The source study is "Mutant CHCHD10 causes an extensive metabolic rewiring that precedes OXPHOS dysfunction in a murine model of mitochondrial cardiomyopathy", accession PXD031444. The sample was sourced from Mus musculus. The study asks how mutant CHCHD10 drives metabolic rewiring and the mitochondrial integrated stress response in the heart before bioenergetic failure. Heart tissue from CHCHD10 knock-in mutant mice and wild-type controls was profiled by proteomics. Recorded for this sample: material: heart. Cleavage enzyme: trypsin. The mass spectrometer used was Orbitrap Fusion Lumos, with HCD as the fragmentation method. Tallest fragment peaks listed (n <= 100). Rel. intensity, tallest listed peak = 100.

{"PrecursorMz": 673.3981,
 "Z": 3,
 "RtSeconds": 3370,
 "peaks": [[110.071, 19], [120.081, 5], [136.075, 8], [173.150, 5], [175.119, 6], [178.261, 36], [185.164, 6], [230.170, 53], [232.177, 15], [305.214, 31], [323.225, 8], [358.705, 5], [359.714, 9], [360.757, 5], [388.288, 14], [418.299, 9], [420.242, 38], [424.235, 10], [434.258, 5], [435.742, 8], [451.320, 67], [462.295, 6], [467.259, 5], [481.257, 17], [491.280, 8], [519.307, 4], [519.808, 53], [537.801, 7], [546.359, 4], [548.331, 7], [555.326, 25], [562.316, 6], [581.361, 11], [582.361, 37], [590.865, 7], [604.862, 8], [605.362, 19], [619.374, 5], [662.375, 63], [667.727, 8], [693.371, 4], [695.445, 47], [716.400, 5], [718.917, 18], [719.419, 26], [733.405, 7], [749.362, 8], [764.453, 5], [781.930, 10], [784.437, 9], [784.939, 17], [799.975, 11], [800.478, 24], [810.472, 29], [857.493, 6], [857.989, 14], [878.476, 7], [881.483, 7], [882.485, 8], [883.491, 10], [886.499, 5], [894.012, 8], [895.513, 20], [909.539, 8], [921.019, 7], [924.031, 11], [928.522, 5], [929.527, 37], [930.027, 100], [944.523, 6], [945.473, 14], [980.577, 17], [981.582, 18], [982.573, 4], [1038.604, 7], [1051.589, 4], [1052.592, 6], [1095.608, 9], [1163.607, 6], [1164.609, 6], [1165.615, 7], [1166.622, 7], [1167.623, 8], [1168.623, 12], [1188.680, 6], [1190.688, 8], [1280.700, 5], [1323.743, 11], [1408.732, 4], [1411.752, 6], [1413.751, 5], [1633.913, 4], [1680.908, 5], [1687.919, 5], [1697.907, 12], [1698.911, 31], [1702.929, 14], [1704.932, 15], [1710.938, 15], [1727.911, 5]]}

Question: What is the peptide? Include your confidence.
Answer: (tmtpro)-DAK(tmtpro)DAVDLMK(tmtpro)
Certainty: very high, 99%

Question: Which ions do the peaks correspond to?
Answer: 451.320 = y1 +K(tmtpro), 582.361 = y2 +M, 695.445 = y3 +L, 810.472 = y4 +D, 909.539 = y5 +V, 980.577 = y6 +A, 1095.608 = y7 +D, 764.453 = y8^2+ +K(tmtpro), 799.975 = y9^2+ +A, 420.242 = b1 +(tmtpro)-D, 491.280 = b2 +A, 462.295 = b3^2+ +K(tmtpro), 1038.604 = b4 +D, 519.808 = b4^2+, 555.326 = b5^2+ +A, 604.862 = b6^2+ +V, 1323.743 = b7 +D, 662.375 = b7^2+, 718.917 = b8^2+ +L, 784.437 = b9^2+ +M, 667.727 = parent-NH3^3+, 619.374 = internal AK(tmtpro)D, 305.214 = tag ion, 719.419 = b8^2+ M+1, 981.582 = y6 M+1

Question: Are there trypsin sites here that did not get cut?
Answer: Number missed: 1, directly after K3.